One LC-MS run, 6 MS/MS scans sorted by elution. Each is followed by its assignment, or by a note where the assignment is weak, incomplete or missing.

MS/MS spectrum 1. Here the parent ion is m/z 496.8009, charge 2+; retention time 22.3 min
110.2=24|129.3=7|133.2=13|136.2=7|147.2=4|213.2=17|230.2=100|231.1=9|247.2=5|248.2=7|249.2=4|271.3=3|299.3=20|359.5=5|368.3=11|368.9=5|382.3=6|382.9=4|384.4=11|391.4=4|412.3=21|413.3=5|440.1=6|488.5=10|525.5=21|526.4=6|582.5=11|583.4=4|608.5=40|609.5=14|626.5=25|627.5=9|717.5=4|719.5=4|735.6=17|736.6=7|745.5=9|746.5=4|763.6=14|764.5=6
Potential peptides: no reliable match

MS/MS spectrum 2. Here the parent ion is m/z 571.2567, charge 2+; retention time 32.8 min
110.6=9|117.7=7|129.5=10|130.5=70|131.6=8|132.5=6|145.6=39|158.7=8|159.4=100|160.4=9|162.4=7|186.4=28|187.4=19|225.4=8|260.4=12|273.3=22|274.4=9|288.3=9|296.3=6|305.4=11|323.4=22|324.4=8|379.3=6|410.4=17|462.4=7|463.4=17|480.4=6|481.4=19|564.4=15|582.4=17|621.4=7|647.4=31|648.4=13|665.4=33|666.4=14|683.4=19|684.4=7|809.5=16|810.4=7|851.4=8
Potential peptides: unassigned

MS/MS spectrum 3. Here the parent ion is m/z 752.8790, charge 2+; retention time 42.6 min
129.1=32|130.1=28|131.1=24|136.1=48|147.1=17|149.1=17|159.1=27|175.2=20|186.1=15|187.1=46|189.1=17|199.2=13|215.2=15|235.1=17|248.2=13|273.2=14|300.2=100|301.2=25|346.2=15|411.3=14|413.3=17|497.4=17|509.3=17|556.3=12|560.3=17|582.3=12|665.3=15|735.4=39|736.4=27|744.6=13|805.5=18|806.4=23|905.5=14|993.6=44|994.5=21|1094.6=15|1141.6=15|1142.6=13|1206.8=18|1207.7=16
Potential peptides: no reliable match

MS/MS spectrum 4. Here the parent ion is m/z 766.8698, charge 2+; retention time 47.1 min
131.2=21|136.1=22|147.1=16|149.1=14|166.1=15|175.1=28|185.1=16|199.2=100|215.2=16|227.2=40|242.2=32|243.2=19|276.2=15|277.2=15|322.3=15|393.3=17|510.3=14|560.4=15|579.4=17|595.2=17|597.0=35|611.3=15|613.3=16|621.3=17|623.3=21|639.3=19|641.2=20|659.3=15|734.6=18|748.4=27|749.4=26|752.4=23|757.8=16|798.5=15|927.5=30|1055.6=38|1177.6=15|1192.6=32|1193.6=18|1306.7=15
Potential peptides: unassigned

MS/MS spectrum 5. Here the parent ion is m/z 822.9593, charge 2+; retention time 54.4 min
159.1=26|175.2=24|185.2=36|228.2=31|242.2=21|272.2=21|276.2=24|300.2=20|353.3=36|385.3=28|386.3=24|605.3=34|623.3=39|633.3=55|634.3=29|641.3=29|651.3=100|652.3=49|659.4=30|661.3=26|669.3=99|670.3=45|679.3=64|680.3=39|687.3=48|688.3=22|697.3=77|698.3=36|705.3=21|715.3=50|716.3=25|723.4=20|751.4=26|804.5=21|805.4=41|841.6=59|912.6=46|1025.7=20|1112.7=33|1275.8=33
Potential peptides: {"QLQYSIAPTLLQNR": 0.99}
Elemental formula: C73H121N21O22 | Theoretical neutral mass: 1643.8995 Da | Intensity explained: 22% | Backbone bonds with an ion: 7 of 13 | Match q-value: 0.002
Peak labels:
y1 175.2
b2 242.2
y2-NH3 272.2
b3-NH3 353.3
a6 705.3
b7 804.5
y7 841.6
y8 912.6
y9 1025.7
y10 1112.7
y11 1275.8

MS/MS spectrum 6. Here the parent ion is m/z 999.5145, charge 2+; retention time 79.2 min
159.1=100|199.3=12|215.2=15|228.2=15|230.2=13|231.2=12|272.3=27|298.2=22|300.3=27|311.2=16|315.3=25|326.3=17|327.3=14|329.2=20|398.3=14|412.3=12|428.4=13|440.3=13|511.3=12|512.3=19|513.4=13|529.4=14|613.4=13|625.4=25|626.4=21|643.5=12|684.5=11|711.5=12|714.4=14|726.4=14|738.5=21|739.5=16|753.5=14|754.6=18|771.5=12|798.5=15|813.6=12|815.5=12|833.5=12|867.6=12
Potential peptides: not identified

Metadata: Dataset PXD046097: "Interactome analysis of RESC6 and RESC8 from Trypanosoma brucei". Species sampled: Trypanosoma brucei. The study asks how the organizer protein RESC14 shapes protein interactions within the RNA editing substrate binding complex in Trypanosoma brucei mitochondria. RESC6 and RESC8 were TurboID-tagged in a RESC14 RNAi background, biotinylated mitochondrial proteins were pulled down with streptavidin, and the parental 29-13 cells served as the negative control. Biotin labelling (100 µM, 20 min), mitochondrial isolation, streptavidin bead pulldown, SDS-aided on-bead precipitation and trypsin digestion; nano-LC on a 65 cm CSH C18 column, Orbitrap Fusion Lumos, DDA with HCD and ion trap MS2. Recorded for this sample: strain: procyclic form 29-13; material: mitochondrial extract; extract: streptavidin pulldown of biotinylated proteins; genotype: RESC8-TurboID, RESC14 RNAi. The proteins were cleaved with trypsin. Measured on Orbitrap Fusion Lumos (HCD). Fragments were measured at unit resolution, so match them within 0.5 m/z.